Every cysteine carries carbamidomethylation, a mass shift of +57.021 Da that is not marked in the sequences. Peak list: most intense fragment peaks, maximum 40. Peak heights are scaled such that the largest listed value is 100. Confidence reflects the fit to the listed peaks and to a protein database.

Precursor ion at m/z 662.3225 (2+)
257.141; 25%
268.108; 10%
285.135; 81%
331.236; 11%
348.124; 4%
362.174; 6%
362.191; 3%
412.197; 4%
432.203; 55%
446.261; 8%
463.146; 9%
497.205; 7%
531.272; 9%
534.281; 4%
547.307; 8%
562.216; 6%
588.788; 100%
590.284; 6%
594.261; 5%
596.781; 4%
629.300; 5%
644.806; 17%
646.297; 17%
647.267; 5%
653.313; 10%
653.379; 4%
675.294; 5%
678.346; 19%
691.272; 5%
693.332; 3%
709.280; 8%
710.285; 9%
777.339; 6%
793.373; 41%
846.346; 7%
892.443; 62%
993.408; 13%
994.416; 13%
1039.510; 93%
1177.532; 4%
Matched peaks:
| m/z | ion |
|---|---|
| 331.236 | y3 +LAK |
| 446.261 | y4 +D |
| 547.307 | y5 +T |
| 678.346 | y6 +M |
| 793.373 | y7 +D |
| 892.443 | y8 +V |
| 1039.510 | y9 +F |
| 588.788 | y10 2+ +H |
| 285.135 | b2 +FH |
| 432.203 | b3 +F |
| 531.272 | b4 +V |
| 646.297 | b5 +D |
| 777.339 | b6 +M |
| 993.408 | b8 +TD |
| 497.205 | b8 2+ |
| 1177.532 | b10 +LA |
| 257.141 | a2 |
| 653.313 | parent-H2O 2+ |
| 348.124 | DMT internal |
| 463.146 | DMTD internal |
| 994.416 | b8 iso1 |
Possible sequences:
* FHFVDMTDLAK (secure)
Modifications: none | Precursor mass error: -1.9 ppm | Observed mass: 1322.630 Da | Residues the ladder does not order: L9-A10

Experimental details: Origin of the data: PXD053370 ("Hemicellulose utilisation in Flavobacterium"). The sample was sourced from Flavobacterium sp. F52. Protein digestion was performed with trypsin. The peptides were measured on Orbitrap Fusion.